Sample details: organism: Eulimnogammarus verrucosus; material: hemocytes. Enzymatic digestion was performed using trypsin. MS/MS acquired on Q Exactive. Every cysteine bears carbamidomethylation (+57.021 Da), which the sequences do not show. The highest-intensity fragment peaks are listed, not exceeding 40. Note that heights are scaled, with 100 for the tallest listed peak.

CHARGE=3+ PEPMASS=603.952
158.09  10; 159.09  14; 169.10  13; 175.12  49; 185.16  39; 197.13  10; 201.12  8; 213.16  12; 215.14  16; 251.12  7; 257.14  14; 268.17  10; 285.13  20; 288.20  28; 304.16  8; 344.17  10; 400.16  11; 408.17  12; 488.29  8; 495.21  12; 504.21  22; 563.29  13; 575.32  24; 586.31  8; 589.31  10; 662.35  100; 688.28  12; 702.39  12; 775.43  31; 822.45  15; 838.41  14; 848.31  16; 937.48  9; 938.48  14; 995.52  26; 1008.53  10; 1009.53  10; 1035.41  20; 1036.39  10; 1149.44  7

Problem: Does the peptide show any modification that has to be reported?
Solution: Yes, as follows: deamidation on N7.

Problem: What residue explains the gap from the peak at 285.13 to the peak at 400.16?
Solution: A gap of 115.03 fits aspartate (D), residue mass 115.03.

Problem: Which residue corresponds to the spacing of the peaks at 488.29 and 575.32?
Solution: A difference of 87.03 is observed; it matches serine (S), residue mass 87.03.

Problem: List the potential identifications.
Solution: HFDKDGN(deam)GYISSAELR
Confidence: good, 90%

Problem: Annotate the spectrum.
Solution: 158.09 y1-NH3, 175.12 y1, 201.12 int. IS, 257.14 a2, 285.13 b2, 288.20 y2, 400.16 b3, 408.17 b7++, 488.29 y4, 575.32 y5, 662.35 y6, 775.43 y7, 938.48 y8, 995.52 y9, 1035.41 b9

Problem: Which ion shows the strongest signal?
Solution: m/z: 662.35 | Ion: y6 | Description: the last 6 residues (SSAELR), charge 1+

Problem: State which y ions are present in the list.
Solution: y1, y2, y4, y5, y6, y7, y8 and y9.